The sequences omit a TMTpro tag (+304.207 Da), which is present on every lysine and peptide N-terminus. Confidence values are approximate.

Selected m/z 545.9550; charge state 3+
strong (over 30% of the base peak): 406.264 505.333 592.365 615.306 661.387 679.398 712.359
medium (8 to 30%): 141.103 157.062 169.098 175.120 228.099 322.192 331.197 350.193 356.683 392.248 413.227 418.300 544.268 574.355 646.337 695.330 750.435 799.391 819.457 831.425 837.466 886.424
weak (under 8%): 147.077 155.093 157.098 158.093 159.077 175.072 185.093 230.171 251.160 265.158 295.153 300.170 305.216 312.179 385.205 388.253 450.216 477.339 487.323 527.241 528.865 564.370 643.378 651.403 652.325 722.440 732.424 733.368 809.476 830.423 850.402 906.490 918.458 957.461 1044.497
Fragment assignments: [(175.120, "y1 +R"), (312.179, "y2 +H"), (413.227, "y3 +T"), (544.268, "y4 +M"), (615.306, "y5 +A"), (712.359, "y6 +P"), (356.683, "y6^2"), (799.391, "y7 +S"), (886.424, "y8 +S"), (957.461, "y9 +A"), (1044.497, "y10 +S"), (406.264, "b1 +T"), (505.333, "b2 +V"), (592.365, "b3 +S"), (679.398, "b4 +S"), (750.435, "b5 +A"), (837.466, "b6 +S"), (158.093, "y1-17"), (295.153, "y2-17"), (527.241, "y4-17"), (695.330, "y6-17"), (487.323, "b2-18"), (574.355, "b3-18"), (661.387, "b4-18"), (732.424, "b5-18"), (819.457, "b6-18"), (906.490, "b7-18"), (477.339, "a2"), (564.370, "a3"), (651.403, "a4"), (722.440, "a5"), (809.476, "a6"), (141.103, "internal-PA-28"), (147.077, "internal-SS-28"), (157.062, "internal-SS-18"), (157.098, "internal-SP-28"), (159.077, "internal-SA"), (169.098, "internal-PA"), (175.072, "internal-SS"), (185.093, "internal-SP"), (305.216, "cleaved tag")]
Possible peptides:
- TVSSASSPAMTHR: 99%
Modifications: only the fixed ones
Monoisotopic mass: 1634.8371 Da
Mass error: +3.7 ppm
Cleavages seen: 12 of 12
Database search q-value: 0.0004
Source protein: Anion exchange protein (Slc4a4, A7E1Z5)
Protein's organism: Mus musculus
Apparently also in the isolation window: SHSTSPSPVSMGR, charge 3, m/z 545.28; its peaks: y4 450.216, y6 646.337, y7 733.368, y8 830.423

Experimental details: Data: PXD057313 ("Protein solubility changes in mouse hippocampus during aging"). Organism: Mus musculus. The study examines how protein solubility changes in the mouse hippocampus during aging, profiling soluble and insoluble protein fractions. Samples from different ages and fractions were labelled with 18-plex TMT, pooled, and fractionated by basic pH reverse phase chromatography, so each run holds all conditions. Sample details: run type: fraction series; material: hippocampus; fraction: 34. Proteins were cut into peptides with trypsin. For these measurements the instrument was Orbitrap Exploris 480 and fragmentation was done by HCD.